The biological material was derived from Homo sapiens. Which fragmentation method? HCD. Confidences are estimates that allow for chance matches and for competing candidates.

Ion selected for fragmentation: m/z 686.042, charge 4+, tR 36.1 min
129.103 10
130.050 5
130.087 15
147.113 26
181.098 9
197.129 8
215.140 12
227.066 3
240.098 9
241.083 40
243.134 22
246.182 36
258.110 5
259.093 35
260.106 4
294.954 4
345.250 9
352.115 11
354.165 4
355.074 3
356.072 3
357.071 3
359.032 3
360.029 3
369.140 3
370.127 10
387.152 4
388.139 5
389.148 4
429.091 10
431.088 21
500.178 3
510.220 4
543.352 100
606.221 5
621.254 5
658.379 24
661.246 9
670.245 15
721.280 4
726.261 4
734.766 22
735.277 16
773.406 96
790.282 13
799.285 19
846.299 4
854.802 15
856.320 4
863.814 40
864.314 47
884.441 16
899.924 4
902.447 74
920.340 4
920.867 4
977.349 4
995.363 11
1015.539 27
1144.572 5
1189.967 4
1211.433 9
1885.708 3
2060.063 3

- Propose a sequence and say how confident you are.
  EESHHDEMSEQEEELEDDPTVVK
Match confidence: very high

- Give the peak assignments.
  {"y_1": 147.113, "y_2": 246.182, "y_3": 345.250, "y_5": 543.352, "y_6": 658.379, "y_7": 773.406, "y_8": 902.447, "y_9": 1015.539, "y_10": 1144.572, "b_2": 259.093, "b_6": 735.277, "b_7": 864.314, "b_8": 995.363, "b_10": 1211.433, "b_10^2": 606.221, "b_11^2": 670.245, "b_12^2": 734.766, "b_13^2": 799.285, "b_14^2": 863.814, "y_1-18": 129.103, "y_1-17": 130.087, "y_4-17^2": 215.140, "y_8-18": 884.441, "b_2-18": 241.083, "b_7-18": 846.299, "b_8-18": 977.349, "b_11-18^2": 661.246, "b_12-17^2": 726.261, "b_13-18^2": 790.282, "b_14-18^2": 854.802, "internal EQ-18": 240.098, "internal EL": 243.134, "internal EQ": 258.110, "internal EQE-18": 369.140, "internal EEE-18": 370.127, "internal EQE": 387.152, "internal EEE": 388.139}